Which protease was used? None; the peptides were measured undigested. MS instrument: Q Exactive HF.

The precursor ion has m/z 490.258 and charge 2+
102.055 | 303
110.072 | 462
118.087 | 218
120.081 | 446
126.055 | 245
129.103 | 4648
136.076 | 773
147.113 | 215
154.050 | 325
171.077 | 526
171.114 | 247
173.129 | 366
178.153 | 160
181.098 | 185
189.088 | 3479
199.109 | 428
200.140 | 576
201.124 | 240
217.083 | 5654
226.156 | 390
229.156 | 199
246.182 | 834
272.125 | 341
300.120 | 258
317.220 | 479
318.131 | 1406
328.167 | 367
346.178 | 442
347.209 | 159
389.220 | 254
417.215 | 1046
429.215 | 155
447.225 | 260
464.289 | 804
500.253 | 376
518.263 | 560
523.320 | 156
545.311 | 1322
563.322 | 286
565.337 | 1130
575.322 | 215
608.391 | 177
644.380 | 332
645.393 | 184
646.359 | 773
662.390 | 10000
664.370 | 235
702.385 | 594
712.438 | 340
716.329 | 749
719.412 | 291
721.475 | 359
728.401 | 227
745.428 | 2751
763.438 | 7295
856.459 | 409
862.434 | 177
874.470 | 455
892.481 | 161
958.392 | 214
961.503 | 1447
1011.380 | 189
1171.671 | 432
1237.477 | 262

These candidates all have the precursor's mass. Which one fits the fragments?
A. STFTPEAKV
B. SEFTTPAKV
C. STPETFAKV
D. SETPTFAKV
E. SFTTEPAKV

D, that is, SETPTFAKV. Matched fragment ions of the b and y series: 6 for A, 7 for B, 8 for C, 11 for D and 5 for E.

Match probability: 99%
Matched peaks: 118.087 y1, 246.182 y2, 317.220 y3, 464.289 y4, 565.337 y5, 662.390 y6, 763.438 y7, 892.481 y8, 217.083 b2, 318.131 b3, 862.434 b8, 229.156 y2-NH3, 644.380 y6-H2O, 745.428 y7-H2O, 874.470 y8-H2O, 300.120 b3-H2O, 716.329 b7-H2O, 189.088 a2, 171.114 int(TP-CO), 181.098 int(TP-H2O), 199.109 int(TP), 200.140 int(AK), 328.167 int(PTF-H2O), 346.178 int(PTF), 347.209 int(FAK), 417.215 int(PTFA), 447.225 int(TPTF), 545.311 int(PTFAK), 102.055 immonium E, 120.081 immonium F